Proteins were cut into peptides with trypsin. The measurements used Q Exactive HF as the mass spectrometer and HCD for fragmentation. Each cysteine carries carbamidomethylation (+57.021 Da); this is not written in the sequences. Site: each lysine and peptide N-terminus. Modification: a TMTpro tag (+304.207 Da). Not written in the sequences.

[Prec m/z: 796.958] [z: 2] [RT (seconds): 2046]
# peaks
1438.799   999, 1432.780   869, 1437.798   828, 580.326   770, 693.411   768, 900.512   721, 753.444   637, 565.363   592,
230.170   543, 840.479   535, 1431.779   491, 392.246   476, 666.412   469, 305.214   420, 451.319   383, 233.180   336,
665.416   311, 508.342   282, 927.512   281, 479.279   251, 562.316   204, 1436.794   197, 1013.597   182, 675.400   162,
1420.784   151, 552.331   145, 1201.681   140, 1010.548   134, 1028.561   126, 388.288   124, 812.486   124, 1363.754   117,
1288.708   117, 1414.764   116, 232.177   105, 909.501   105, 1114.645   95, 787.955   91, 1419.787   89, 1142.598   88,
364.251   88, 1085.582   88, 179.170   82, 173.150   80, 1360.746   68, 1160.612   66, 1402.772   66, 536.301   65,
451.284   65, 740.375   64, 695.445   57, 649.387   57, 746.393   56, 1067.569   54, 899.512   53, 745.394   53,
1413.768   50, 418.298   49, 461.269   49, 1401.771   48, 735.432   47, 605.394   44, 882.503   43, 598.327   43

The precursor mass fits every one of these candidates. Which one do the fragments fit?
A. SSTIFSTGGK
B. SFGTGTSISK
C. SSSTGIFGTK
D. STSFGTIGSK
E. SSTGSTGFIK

A. Tally of matched b and y ions: 18 for A, 4 for B, 6 for C, 6 for D and 8 for E.

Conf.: 99%
Ion assignments:
| m/z | ion |
|---|---|
| 305.214 | intact tag |
| 364.251 | a1 |
| 392.246 | b1 |
| 451.284 | a2 |
| 451.319 | y1 |
| 461.269 | b2-18 |
| 479.279 | b2 |
| 508.342 | y2 |
| 552.331 | a3 |
| 562.316 | b3-18 |
| 565.363 | y3 |
| 580.326 | b3 |
| 649.387 | y4-17 |
| 665.416 | a4 |
| 666.412 | y4 |
| 675.400 | b4-18 |
| 693.411 | b4 |
| 735.432 | y5-18 |
| 753.444 | y5 |
| 787.955 | precursor-18^2 |
| 812.486 | a5 |
| 840.479 | b5 |
| 882.503 | y6-18 |
| 899.512 | a6 |
| 900.512 | y6 |
| 909.501 | b6-18 |
| 927.512 | b6 |
| 1010.548 | b7-18 |
| 1013.597 | y7 |
| 1028.561 | b7 |
| 1067.569 | b8-18 |
| 1085.582 | b8 |
| 1114.645 | y8 |
| 1142.598 | b9 |
| 1201.681 | y9 |